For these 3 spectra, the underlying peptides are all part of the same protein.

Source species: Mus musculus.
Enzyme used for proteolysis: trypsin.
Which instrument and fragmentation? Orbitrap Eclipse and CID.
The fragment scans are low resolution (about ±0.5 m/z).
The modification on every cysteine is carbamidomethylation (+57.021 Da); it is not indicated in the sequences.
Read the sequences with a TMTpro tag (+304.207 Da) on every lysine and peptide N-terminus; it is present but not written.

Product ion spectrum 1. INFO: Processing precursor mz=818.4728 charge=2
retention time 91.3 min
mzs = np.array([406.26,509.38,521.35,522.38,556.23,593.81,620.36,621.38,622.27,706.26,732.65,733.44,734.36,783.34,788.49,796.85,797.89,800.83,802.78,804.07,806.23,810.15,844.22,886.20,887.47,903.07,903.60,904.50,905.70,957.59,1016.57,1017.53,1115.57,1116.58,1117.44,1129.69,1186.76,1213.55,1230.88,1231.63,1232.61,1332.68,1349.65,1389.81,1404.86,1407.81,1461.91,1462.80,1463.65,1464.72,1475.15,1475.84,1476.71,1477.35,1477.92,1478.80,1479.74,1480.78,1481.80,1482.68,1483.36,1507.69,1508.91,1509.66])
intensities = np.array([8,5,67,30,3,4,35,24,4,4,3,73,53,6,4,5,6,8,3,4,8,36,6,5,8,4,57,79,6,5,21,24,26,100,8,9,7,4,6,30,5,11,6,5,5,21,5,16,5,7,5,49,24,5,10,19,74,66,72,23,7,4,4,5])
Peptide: TDVLPGQLGYLR, 99%
Assignments:
b4: 733.44
b2: 521.35
y8: 903.60
b3: 620.36
b2 13C: 522.38
y10: 1115.57
y5: 621.38
y9: 1016.57
b6: 887.47
b1: 406.26
b11: 1461.91
y7-H2O: 788.49
y5 13C: 622.27

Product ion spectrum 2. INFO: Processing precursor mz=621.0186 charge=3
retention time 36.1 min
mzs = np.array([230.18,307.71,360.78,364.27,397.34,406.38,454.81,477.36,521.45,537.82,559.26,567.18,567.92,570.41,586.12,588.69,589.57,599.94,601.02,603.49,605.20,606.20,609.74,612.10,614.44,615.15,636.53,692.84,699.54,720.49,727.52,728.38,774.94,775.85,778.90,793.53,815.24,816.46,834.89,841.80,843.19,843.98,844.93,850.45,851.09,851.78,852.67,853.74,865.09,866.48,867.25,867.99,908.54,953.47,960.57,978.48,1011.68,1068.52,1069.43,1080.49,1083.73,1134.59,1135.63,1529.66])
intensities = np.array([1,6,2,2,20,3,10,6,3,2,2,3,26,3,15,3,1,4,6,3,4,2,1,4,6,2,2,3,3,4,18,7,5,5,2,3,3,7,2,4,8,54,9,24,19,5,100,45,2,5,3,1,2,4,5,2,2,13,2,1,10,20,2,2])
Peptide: TAHIPEDAKDR, 99%
Assignments:
b10++: 843.98
y7++: 567.92
y4++: 397.34
y7: 1134.59
b4: 727.52
b7: 1068.52
y5++: 454.81
b3++: 307.71
b3: 614.44
b6: 953.47
a4: 699.54
y4: 793.53
b1: 406.38
b8++: 570.41
y9++: 692.84
y5: 908.54
b7 13C: 1069.43
y7 13C: 1135.63

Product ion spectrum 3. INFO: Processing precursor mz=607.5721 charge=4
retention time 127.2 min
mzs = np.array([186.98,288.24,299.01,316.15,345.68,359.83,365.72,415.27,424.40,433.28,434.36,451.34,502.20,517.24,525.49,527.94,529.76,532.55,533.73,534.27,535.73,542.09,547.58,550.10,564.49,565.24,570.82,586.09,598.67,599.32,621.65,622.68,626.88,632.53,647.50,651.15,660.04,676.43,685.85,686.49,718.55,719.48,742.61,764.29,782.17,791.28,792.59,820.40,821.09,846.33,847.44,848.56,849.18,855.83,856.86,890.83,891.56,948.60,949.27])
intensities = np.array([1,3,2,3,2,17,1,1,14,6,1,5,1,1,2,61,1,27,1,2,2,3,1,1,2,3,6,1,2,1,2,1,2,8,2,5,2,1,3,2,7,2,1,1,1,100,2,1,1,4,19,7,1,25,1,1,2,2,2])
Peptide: QVWEPLQDTEHLIMDLR, 99%
Assignments:
y13++: 791.28
y13+++: 527.94
b2: 532.55
y14++: 855.83
b4: 847.44
b3++: 359.83
b4++: 424.40
b3: 718.55
b4 13C: 848.56
b1: 433.28
y14+++: 570.82
b8++: 651.15
y2: 288.24
y11++: 685.85
y15++: 948.60
y5: 647.50
y9++: 564.49
b3 13C: 719.48
b1 13C: 434.36
b2 13C: 533.73

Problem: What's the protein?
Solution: Retinol-binding protein 3 (Rbp3, P49194).

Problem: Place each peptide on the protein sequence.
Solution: QVWEPLQDTEHLIMDLR (461-477), TDVLPGQLGYLR (734-745), TAHIPEDAKDR (998-1008).

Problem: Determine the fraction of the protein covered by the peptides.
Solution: 3%, that is 40 of 1234 residues.